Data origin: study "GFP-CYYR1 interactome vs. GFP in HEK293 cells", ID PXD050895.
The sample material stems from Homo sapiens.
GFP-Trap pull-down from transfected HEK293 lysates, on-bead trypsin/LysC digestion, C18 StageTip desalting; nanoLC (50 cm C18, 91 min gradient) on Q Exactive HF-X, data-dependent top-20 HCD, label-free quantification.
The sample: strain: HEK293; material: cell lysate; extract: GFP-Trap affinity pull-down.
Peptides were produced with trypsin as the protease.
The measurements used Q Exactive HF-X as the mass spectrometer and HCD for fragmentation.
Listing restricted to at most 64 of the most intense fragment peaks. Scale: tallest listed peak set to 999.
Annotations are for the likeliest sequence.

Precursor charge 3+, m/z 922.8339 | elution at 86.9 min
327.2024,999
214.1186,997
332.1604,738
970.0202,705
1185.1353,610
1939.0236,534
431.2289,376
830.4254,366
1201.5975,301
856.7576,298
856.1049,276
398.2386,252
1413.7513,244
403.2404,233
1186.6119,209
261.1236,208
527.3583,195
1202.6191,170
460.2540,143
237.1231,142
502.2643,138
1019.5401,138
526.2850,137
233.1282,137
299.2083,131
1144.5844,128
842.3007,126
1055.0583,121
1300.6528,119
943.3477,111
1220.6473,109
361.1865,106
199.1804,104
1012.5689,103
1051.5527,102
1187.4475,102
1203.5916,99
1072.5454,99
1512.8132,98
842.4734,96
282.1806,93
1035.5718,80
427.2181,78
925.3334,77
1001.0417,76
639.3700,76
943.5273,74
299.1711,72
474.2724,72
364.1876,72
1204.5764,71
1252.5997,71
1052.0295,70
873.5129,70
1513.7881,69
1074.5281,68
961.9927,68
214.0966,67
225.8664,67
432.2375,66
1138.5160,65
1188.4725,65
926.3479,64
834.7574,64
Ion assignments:
ion	m/z
b2	214.12
int PY-CO	233.13
int PY	261.12
int LAP	282.18
a3	299.21
b3	327.20
int APY	332.16
b4	398.24
int PSEL	427.22
int PYAV	431.23
int PSELV	526.29
int PSELVL	639.37
y7	830.43
y8	943.53
y17^2	970.02
y18^2	1019.54
y19^2	1055.06
y9	1072.55
y21^2	1185.14
y10	1201.60
y22^2	1220.65
y11	1300.65
y12	1413.75
y13	1512.81
y17	1939.02
Top candidate: NVLAPYAVPSELVLVEEIPRNQMGK (99%)
Mods: none
Elemental formula: C124H204N32O37S
Monoisotopic mass: 2765.4786 Da
Share of listed intensity explained: 64%
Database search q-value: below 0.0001
From protein: Malonate--CoA ligase ACSF3, mitochondrial (ACSF3, Q4G176)
Position in protein: 539-563
Organism: Homo sapiens
Neutral mass: 2765.480 Da